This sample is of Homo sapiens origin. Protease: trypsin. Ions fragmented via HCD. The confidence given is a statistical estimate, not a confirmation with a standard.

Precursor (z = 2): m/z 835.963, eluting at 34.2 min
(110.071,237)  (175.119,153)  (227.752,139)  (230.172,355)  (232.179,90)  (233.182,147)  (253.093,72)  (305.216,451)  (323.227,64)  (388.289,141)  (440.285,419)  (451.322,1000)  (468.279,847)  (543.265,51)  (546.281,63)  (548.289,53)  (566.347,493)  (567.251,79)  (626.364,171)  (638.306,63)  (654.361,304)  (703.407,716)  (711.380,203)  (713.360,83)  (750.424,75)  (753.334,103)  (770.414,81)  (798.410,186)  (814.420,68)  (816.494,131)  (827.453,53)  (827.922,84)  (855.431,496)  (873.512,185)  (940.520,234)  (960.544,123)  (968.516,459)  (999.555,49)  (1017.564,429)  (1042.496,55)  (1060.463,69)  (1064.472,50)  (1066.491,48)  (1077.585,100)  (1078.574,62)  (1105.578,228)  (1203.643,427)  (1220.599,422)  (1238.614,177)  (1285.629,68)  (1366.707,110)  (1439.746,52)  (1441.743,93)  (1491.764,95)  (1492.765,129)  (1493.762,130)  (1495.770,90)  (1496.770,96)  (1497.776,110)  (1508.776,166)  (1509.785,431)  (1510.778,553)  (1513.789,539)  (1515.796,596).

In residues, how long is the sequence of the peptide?
Peptide length = 9 residues.

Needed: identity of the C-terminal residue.
K, that is, lysine.

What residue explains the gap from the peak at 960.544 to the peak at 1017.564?
With a residue mass of 57.021, glycine (G) matches the gap of 57.020.

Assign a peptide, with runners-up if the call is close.
[TMTpro]-YWGSGLHDK[TMTpro]
P(correct): 99%

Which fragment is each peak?
immonium H 110.071, internal HD 253.093, tag ion 305.216, a1 440.285, y1 451.322, b1 468.279, y2 566.347, a2 626.364, b2 654.361, y3 703.407, b3 711.380, a4 770.414, b4 798.410, y4 816.494, parent-NH3(2+) 827.453, b5 855.431, y5 873.512, a6 940.520, y6 960.544, b6 968.516, y7-H2O 999.555, y7 1017.564, a7 1077.585, b7 1105.578, y8 1203.643, b8 1220.599

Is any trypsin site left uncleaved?
No site was missed.

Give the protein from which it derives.
Serine/threonine-protein kinase VRK1 (VRK1, Q99986), residues 113 to 121.

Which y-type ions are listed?
y1, y2, y3, y4, y5, y6, y7 and y8.